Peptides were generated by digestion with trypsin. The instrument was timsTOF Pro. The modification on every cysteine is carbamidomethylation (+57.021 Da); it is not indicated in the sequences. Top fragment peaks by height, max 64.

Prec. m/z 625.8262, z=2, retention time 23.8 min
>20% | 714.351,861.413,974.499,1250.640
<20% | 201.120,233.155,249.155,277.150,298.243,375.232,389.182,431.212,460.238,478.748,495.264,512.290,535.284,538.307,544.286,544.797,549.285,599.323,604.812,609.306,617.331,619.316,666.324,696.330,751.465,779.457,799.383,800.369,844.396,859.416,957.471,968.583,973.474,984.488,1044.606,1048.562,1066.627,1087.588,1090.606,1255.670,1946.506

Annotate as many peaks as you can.
375.232 (y3 +TVR); 512.290 (y4 +H); 599.323 (y5 +S); 714.351 (y6 +D); 861.413 (y7 +F); 431.212 (y7 2+); 974.499 (y8 +L); 1087.588 (y9 +I); 277.150 (b2 +YI); 495.264 (y4-NH3); 696.330 (y6-H2O); 844.396 (y7-NH3); 957.471 (y8-NH3); 478.748 (y8-H2O 2+); 535.284 (y9-H2O 2+); 249.155 (a2); 1250.640 (precursor); 201.120 (int. TV)

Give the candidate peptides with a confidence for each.
YILFDSHTVR
Estimated confidence: 99%

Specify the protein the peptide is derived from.
L-lactate dehydrogenase (PDIGIT_LOCUS15176, A0A9W4XV83), residues 251 to 260.

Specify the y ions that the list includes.
y3, y4, y5, y6, y7, y8 and y9.